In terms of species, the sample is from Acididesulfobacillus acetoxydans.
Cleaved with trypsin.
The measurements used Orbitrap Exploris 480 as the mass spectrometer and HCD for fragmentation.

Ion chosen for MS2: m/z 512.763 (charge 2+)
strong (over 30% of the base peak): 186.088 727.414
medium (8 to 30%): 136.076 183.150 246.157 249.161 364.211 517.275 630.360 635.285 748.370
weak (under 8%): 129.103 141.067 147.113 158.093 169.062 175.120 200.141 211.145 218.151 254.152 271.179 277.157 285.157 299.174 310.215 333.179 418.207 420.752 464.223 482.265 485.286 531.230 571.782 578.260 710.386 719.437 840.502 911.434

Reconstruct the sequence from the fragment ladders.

The neutral mass is 1023.511 Da for the 2+ precursor at m/z 512.763.

y series, read from the C-terminus, starting from water plus a proton (19.018):
y1 147.113: +128.095 = K
y2 218.151: +71.038 = A
y3 333.179: +115.028 = D
y4 464.223: +131.044 = M
y5 578.260: +114.037 = N
y6 635.285: +57.025 = G
y7 748.370: +113.085 = L/I
y8 911.434: +163.064 = Y
Last y -> MH+ (whole peptide): 113.08 = L/I

The peptide comes out as LYLGNMDAK, calculated mass 1023.506 Da. Telling L from I takes more than these masses.

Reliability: 99%
Interpreted peaks: 129.103 [y1-H2O+], 136.076 [immonium Y], 147.113 [y1+], 200.141 [y2-H2O+], 218.151 [y2+], 249.161 [a2+], 277.157 [b2+], 285.157 [internal LGN], 333.179 [y3+], 464.223 [y4+], 578.260 [y5+], 635.285 [y6+], 748.370 [y7+], 911.434 [y8+]
Likely interfering peptide: ANIPIVGDAR (2+), giving 175.120 [y1+], 186.088 [b2+], 246.157 [y2+], 299.174 [b3+], 418.207 [y4+], 517.275 [y5+], 630.360 [y6+], 727.414 [y7+], 840.502 [y8+]